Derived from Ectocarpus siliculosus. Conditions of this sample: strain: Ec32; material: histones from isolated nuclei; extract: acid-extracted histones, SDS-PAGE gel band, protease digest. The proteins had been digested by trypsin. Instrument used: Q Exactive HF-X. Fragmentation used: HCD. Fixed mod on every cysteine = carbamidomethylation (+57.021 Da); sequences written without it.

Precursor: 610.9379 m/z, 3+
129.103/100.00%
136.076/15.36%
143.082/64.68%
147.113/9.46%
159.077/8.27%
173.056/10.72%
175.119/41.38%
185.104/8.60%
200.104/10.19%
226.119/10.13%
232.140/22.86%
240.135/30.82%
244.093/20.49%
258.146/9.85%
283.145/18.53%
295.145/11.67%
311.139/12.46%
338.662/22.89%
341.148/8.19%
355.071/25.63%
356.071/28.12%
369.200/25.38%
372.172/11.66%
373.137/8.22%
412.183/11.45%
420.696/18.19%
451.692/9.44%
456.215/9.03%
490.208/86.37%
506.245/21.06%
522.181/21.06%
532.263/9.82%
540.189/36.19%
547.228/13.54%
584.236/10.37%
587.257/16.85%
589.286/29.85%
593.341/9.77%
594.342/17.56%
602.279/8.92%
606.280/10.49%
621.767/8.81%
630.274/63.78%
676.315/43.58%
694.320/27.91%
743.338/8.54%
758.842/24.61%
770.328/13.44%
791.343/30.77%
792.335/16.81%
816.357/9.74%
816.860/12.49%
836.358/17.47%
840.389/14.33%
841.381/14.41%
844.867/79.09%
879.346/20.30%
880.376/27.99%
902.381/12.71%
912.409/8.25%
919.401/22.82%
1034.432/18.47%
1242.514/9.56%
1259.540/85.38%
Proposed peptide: AAGDEKPQDQDSGYHGR - very strong
PTMs: none
Error: -0.5 ppm
Matched intensity: 60%
Backbone bonds with an ion: 15 of 16
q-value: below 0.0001
From protein: RRM domain-containing protein (Esi_0079_0044, D7G6S0)
Position in protein: 391-407
Species: Ectocarpus siliculosus
Measured neutral mass: 1829.792 Da
Peak annotations:
136.076,imm. Y
143.082,b2
173.056,int. GD
175.119,y1
185.104,y3++
200.104,b3
226.119,int. PQ
232.140,y2
240.135,int. EK-H2O
244.093,int. QD
258.146,int. EK
295.145,y5++
338.662,y6++
341.148,int. PQD
369.200,y3
373.137,int. AGDE
451.692,y8-NH3++
532.263,y4
584.236,int. PQDQD
587.257,y16+++
589.286,y5
621.767,b12++
630.274,y11++
676.315,y6
694.320,y12++
758.842,y13++
791.343,y7
816.357,y14++
816.860,y14++ isotope
836.358,y15-NH3++
844.867,y15++
902.381,y8-NH3
912.409,b9
919.401,y8
1034.432,y9
1242.514,b12
1259.540,y11